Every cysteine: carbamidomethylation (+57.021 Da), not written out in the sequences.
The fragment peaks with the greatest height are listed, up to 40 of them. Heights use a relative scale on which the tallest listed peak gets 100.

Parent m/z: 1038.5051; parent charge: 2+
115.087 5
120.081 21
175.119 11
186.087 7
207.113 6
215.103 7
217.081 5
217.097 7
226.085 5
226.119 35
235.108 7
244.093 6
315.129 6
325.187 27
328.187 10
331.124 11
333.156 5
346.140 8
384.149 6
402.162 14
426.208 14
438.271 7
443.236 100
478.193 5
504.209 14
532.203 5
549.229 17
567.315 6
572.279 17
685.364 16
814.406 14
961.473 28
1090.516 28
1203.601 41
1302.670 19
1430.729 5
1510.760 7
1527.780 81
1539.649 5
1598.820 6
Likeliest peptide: FSENAPQVLEFEIEPGNR [0.99]
Formula: C92H138N24O31; Calculated monoisotopic mass: 2074.9960 Da; Precursor error: -0.2 ppm; Bonds covered: 13 of 17; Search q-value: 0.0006; Order not shown by the fragments: F1-S2, E3-N4, P15-N17
Annotation:
* 120.081 = imm(F)
* 175.119 = y1
* 186.087 = int NA
* 207.113 = a2
* 217.081 = int SE
* 217.097 = b2-H2O
* 226.119 = int PQ
* 235.108 = b2
* 244.093 = int EN
* 315.129 = int ENA
* 325.187 = int PQV
* 331.124 = int SEN
* 346.140 = b3-H2O
* 402.162 = int SENA
* 426.208 = y4-NH3
* 438.271 = int PQVL
* 443.236 = y4
* 478.193 = b4
* 532.203 = b5-NH3
* 549.229 = b5
* 567.315 = int PQVLE
* 572.279 = y5
* 685.364 = y6
* 814.406 = y7
* 961.473 = y8
* 1090.516 = y9
* 1203.601 = y10
* 1302.670 = y11
* 1430.729 = y12
* 1510.760 = y13-NH3
* 1527.780 = y13
* 1598.820 = y14

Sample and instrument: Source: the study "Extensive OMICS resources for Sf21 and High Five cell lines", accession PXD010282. The study's record names Spodoptera frugiperda and Trichoplusia ni. Conditions of this sample: strain: Sf21; material: cells; extract: tryptic peptides, high pH reversed-phase prefractionated; method: MaxQuant Andromeda peak list, HCD FTMS. Enzyme: trypsin. Processing: isotope clusters collapsed and converted to charge 1; other peaks left as measured.